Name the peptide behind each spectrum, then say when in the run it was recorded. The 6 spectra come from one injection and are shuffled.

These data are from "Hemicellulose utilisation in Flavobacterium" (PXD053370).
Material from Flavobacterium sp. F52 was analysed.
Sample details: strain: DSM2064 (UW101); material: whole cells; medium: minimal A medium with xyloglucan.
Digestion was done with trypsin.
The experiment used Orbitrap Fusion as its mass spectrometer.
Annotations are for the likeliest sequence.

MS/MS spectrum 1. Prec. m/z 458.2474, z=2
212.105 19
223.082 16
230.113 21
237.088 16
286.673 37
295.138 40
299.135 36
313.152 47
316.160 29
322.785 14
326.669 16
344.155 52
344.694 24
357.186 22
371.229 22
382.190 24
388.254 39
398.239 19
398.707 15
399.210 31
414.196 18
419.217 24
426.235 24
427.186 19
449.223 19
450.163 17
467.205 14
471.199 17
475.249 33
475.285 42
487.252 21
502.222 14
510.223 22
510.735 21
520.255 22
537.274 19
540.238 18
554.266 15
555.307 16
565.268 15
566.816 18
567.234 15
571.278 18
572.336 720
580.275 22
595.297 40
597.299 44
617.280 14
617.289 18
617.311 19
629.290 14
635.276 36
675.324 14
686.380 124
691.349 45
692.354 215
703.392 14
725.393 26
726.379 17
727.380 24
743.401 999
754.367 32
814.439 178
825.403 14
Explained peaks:
388.254: y3+
475.285: y4+
572.336: y5+
286.673: y5++
686.380: y6+
743.401: y7+
814.439: y8+
230.113: b3+
344.155: b4+
371.229: y3-NH3+
555.307: y5-NH3+
725.393: y7-H2O+
726.379: y7-NH3+
399.210: y8-NH3++
212.105: b3-H2O+
510.223: b6-H2O+
316.160: a4+
295.138: internal-PSQ-H2O
299.135: internal-NPS
313.152: internal-PSQ
426.235: internal-PSQL
Rank 1: TAGNPSQLK
Estimated confidence: 99%
tR = 11.6 min

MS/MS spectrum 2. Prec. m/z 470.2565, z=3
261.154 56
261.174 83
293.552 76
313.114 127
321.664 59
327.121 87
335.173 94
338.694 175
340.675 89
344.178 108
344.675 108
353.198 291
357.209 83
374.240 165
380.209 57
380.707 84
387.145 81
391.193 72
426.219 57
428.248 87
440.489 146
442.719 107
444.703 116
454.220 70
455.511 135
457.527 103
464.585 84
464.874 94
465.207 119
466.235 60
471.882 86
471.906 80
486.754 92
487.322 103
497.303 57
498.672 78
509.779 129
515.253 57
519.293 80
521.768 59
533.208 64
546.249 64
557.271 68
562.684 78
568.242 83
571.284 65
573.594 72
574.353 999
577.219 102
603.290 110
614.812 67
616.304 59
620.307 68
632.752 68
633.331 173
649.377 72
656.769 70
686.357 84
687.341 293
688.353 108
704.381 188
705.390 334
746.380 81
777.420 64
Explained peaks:
261.154: y2+
374.240: y3+
487.322: y4+
574.353: y5+
705.390: y6+
353.198: y6++
519.293: b4+
633.331: b5+
704.381: b6+
357.209: y3-NH3+
380.209: y7-NH3++
616.304: b5-NH3+
686.357: b6-H2O+
687.341: b6-NH3+
344.178: b6-NH3++
464.585: p-NH3+++
391.193: internal-KFD
428.248: internal-SIIN
Rank 1: KKFDNAMSIINK
Estimated confidence: 99%
tR = 20.8 min

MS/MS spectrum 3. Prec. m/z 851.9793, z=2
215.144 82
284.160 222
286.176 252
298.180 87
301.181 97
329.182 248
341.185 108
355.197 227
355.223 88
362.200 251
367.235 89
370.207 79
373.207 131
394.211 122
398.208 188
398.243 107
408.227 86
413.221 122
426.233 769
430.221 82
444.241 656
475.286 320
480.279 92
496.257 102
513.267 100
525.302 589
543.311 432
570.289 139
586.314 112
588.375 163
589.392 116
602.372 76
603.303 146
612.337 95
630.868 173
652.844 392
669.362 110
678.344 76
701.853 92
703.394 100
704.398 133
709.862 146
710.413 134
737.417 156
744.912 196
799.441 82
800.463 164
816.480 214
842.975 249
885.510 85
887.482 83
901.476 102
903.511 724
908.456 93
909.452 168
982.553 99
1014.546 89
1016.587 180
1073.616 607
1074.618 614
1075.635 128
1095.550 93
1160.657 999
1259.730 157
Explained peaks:
362.200: y3+
475.286: y4+
588.375: y5+
703.394: y6+
816.480: y7+
903.511: y8+
1016.587: y9+
1073.616: y10+
1160.657: y11+
1259.730: y12+
744.912: y15++
286.176: b3+
373.207: b4+
444.241: b5+
543.311: b6+
800.463: b9+
887.482: b10+
799.441: y7-NH3+
885.510: y8-H2O+
355.197: b4-H2O+
426.233: b5-H2O+
525.302: b6-H2O+
612.337: b7-H2O+
669.362: b8-H2O+
982.553: b11-H2O+
842.975: p-H2O++
329.182: internal-LQS
1074.618: y10+ 13C
Rank 1: TIASAVSGLSLDILQSK
Estimated confidence: 99%
tR = 42.7 min

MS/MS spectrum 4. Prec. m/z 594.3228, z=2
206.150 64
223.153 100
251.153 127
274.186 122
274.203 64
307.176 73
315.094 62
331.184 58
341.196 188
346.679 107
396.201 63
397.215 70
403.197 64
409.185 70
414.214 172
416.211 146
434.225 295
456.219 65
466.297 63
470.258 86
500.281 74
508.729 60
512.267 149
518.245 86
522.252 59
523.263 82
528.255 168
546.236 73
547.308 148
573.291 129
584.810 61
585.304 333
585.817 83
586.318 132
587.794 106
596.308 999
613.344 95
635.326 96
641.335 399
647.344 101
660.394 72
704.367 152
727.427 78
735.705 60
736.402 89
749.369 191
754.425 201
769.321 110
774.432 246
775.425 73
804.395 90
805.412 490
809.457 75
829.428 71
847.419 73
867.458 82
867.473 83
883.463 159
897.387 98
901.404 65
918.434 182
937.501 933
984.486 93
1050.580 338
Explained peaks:
434.225: y4+
547.308: y5+
660.394: y6+
774.432: y7+
937.501: y8+
1050.580: y9+
251.153: b2+
414.214: b3+
528.255: b4+
641.335: b5+
754.425: b6+
883.463: b7+
416.211: y4-H2O+
396.201: b3-H2O+
736.402: b6-H2O+
512.267: b9-H2O++
223.153: a2+
613.344: a5+
585.817: p-NH3++
470.258: internal-NLIE
Rank 1: HIYNLIETGK
Estimated confidence: 99%
tR = 23.8 min

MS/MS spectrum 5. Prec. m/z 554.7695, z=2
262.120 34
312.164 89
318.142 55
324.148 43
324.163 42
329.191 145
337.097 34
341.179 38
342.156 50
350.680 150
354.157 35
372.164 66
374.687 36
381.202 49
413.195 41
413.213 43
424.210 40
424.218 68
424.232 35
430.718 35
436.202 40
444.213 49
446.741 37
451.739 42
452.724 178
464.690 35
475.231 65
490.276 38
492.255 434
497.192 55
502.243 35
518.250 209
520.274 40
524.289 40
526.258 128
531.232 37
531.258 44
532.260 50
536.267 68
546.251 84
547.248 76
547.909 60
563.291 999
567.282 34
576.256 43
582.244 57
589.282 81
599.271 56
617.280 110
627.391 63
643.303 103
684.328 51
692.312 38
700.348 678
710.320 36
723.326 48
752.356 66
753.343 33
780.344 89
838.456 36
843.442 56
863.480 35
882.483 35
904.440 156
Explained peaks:
329.191: y3+
492.255: y4+
563.291: y5+
700.348: y6+
350.680: y6++
424.218: y7++
904.440: y8+
452.724: y8++
526.258: y9++
262.120: b3+
546.251: b5+
617.280: b6+
780.344: b7+
312.164: y3-NH3+
475.231: y4-NH3+
444.213: y8-NH3++
599.271: b6-H2O+
518.250: a5+
318.142: internal-YPG
342.156: internal-GFH
372.164: internal-HAY
413.195: internal-GFHA
Rank 1: GFGFHAYPGR
Estimated confidence: 99%
tR = 23.8 min

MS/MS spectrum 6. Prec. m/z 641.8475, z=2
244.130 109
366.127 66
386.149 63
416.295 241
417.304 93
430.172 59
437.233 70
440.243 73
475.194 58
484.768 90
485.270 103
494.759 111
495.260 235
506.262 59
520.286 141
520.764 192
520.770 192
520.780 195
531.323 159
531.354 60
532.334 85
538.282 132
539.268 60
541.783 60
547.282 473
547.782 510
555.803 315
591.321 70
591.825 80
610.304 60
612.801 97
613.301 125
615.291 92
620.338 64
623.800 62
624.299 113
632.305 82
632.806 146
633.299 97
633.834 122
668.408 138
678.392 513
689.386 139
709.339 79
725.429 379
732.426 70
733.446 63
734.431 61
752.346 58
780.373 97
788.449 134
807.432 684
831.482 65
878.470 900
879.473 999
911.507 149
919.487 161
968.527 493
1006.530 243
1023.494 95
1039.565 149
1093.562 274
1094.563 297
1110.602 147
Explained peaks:
531.354: y5+
668.408: y6+
725.429: y7+
911.507: y8+
968.527: y9+
484.768: y9++
1039.565: y10+
520.286: y10++
1110.602: y11+
555.803: y11++
591.321: y12++
244.130: b3+
615.291: b7+
752.346: b8+
1023.494: b11+
485.270: y9++ 13C
591.825: y12++ 13C
Rank 1: TAAAGWGHTVALK
Estimated confidence: 99%
Probably mixed in: GMSQAEFDKLR (2+, m/z 641.31): y3+ 416.295, b5+ 475.194, y4+ 531.323, y5+ 678.392, y6+ 807.432, y7+ 878.470, y8+ 1006.530, y9+ 1093.562
tR = 22.1 min